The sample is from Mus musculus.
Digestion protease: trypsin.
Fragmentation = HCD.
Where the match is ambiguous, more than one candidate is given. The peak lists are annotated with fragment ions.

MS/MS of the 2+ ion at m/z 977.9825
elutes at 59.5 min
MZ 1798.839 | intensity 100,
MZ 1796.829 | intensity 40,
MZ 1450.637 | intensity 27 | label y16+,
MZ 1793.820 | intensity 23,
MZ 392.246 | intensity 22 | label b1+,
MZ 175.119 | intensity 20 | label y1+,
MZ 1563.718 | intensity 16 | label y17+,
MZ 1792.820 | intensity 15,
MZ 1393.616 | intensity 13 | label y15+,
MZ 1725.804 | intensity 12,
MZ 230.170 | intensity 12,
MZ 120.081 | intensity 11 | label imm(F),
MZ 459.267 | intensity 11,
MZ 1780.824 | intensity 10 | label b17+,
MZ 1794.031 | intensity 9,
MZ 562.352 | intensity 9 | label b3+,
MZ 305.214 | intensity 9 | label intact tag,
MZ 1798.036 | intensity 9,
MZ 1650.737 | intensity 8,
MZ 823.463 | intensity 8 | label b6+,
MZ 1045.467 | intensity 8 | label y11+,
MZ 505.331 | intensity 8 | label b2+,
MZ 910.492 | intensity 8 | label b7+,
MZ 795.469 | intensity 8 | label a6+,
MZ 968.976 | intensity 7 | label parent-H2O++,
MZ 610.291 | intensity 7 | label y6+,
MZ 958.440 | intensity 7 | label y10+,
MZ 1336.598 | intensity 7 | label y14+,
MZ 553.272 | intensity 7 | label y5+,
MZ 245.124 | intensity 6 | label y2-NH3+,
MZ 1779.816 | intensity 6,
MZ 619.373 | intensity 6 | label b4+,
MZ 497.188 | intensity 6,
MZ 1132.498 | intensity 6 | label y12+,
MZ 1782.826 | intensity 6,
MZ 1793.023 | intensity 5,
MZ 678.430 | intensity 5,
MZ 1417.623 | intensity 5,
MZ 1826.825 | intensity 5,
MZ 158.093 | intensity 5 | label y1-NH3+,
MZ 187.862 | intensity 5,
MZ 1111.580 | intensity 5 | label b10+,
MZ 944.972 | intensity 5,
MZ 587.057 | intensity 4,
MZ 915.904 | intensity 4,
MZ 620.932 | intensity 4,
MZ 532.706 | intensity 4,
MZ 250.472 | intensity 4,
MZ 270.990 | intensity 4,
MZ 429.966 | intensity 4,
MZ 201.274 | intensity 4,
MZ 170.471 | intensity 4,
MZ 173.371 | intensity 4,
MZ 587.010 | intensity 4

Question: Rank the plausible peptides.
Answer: (+304.21)-SLGGGFSSGGFSGGSFSR
How sure: 99%